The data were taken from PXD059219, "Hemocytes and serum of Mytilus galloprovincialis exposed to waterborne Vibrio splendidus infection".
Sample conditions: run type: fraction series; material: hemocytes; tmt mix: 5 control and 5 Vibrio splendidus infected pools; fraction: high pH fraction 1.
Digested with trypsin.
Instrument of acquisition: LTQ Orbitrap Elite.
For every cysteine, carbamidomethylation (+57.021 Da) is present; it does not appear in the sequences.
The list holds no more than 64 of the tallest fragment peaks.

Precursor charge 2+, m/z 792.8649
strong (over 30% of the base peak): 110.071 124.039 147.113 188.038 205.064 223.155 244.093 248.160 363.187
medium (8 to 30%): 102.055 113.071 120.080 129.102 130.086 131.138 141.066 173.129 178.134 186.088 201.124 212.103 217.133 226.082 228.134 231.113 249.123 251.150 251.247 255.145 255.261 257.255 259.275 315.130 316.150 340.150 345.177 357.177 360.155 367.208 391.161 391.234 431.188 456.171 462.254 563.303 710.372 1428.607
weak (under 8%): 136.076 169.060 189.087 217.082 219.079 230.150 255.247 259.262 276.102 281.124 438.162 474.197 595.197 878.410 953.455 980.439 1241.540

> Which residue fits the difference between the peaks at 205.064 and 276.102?
Here the gap is 71.038, a match for alanine (A) with its residue mass of 71.037.

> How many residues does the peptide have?
A total of 14 residues.

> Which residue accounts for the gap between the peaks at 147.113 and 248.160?
gap=101.047; residue=threonine (T); residue mass=101.048

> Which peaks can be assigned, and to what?
mz,ion
147.11,y1
248.16,y2
363.19,y3
462.25,y4
563.30,y5
710.37,y6
953.46,y8
205.06,b2
276.10,b3
129.10,y1-H2O
130.09,y1-NH3
230.15,y2-H2O
345.18,y3-H2O
141.07,b2-CH4SO
212.10,b3-CH4SO
315.13,internal ANE
316.15,internal TVD
357.18,internal NEL
391.16,internal NEF
102.06,immonium E
120.08,immonium F

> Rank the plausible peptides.
GM(+15.99)ANELNEFTVDTK
Chance of being right: 99%

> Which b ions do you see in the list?
b2 and b3.

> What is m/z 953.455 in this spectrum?
Identity of m/z 953.455: y8 - the last 8 residues (NEFTVDTK), charge 1+.

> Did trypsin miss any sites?
No missed cleavages.

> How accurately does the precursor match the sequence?
The theoretical m/z is 792.8641, which gives an error of +1.0 ppm.